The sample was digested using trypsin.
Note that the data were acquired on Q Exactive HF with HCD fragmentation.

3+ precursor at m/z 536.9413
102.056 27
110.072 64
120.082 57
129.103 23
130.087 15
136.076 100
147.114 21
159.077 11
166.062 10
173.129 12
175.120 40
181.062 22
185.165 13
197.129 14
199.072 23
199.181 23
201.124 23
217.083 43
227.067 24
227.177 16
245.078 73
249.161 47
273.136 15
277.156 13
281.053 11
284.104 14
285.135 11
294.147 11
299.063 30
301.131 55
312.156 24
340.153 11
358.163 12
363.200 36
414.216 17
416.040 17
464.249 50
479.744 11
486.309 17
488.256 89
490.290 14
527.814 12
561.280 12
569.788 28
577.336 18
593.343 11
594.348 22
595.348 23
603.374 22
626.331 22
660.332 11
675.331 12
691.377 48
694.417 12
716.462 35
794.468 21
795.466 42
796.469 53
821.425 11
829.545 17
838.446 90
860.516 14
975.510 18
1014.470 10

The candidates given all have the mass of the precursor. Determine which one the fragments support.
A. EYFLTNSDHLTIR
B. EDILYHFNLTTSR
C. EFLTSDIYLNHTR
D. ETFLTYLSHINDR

Answer B: EDILYHFNLTTSR.

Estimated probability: 0.99
Interpreted peaks: 102.056 a1 | 110.072 imm(H) | 120.082 imm(F) | 136.076 imm(Y) | 175.120 y1 | 199.181 internal IL-CO | 217.083 a2 | 227.067 b2-H2O | 227.177 internal IL | 245.078 b2 | 249.161 internal LY-CO | 273.136 internal YH-CO | 277.156 internal LY | 285.135 internal HF | 301.131 internal YH | 340.153 b3-H2O | 358.163 b3 | 363.200 y3 | 414.216 internal LYH | 464.249 y4 | 479.744 y8-NH3^2+ | 488.256 y8^2+ | 561.280 y9-NH3^2+ | 569.788 y9^2+ | 577.336 y5 | 626.331 y10^2+ | 691.377 y6 | 821.425 y7-NH3 | 838.446 y7 | 975.510 y8 | 1014.470 b8-H2O